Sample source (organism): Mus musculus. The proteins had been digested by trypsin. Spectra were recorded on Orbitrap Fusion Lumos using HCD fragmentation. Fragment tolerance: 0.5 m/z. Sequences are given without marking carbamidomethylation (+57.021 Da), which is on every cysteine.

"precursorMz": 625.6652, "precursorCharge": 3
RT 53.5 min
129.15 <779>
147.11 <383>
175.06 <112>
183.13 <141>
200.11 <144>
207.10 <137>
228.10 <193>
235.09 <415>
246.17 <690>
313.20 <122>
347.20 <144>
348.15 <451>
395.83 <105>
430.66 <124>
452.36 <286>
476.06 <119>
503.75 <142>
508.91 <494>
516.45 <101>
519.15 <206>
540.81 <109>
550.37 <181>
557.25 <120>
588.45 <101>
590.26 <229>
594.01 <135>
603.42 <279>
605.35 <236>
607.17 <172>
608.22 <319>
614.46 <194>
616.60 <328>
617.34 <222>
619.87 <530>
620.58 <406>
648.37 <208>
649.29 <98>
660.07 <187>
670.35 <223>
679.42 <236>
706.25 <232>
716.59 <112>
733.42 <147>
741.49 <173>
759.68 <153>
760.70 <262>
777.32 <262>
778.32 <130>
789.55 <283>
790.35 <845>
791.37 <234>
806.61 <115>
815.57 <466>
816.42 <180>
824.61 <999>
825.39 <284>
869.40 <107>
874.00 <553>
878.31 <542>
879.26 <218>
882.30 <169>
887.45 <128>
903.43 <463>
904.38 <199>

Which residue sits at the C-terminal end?
R, arginine.

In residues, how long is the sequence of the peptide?
It contains 17 residues.

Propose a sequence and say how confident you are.
- KVESLIAQKTEESADAR, confident, 99%

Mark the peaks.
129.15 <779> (unassigned)
147.11 <383> (unassigned)
175.06 <112> (y1+)
183.13 <141> (unassigned)
200.11 <144> (a2+)
207.10 <137> (unassigned)
228.10 <193> (b2+ or y2-H2O+)
235.09 <415> (unassigned)
246.17 <690> (y2+)
313.20 <122> (unassigned)
347.20 <144> (unassigned)
348.15 <451> (unassigned)
395.83 <105> (unassigned)
430.66 <124> (unassigned)
452.36 <286> (unassigned)
476.06 <119> (unassigned)
503.75 <142> (y9++)
508.91 <494> (unassigned)
516.45 <101> (unassigned)
519.15 <206> (y5+)
540.81 <109> (unassigned)
550.37 <181> (unassigned)
557.25 <120> (b5+)
588.45 <101> (unassigned)
590.26 <229> (unassigned)
594.01 <135> (unassigned)
603.42 <279> (y11++)
605.35 <236> (unassigned)
607.17 <172> (unassigned)
608.22 <319> (unassigned)
614.46 <194> (b11++)
616.60 <328> (unassigned)
617.34 <222> (unassigned)
619.87 <530> (precursor-H2O+++)
620.58 <406> (unassigned)
648.37 <208> (y6+)
649.29 <98> (y6+ 13C)
660.07 <187> (y12++)
670.35 <223> (b6+)
679.42 <236> (unassigned)
706.25 <232> (unassigned)
716.59 <112> (y13++)
733.42 <147> (unassigned)
741.49 <173> (b7+)
759.68 <153> (unassigned)
760.70 <262> (unassigned)
777.32 <262> (y7+)
778.32 <130> (y7+ 13C)
789.55 <283> (unassigned)
790.35 <845> (unassigned)
791.37 <234> (unassigned)
806.61 <115> (unassigned)
815.57 <466> (b15++)
816.42 <180> (unassigned)
824.61 <999> (y15++)
825.39 <284> (unassigned)
869.40 <107> (b8+)
874.00 <553> (y16++)
878.31 <542> (y8+)
879.26 <218> (y8+ 13C)
882.30 <169> (unassigned)
887.45 <128> (unassigned)
903.43 <463> (unassigned)
904.38 <199> (unassigned)

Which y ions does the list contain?
y1, y2, y5, y6, y7, y8, y9, y11, y12, y13, y15 and y16.

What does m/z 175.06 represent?
m/z 175.06 is y1+: the last residue (R), charge 1+.

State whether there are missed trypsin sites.
2 missed: after K1 and K9.

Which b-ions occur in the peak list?
b5, b6, b7, b8, b11 and b15.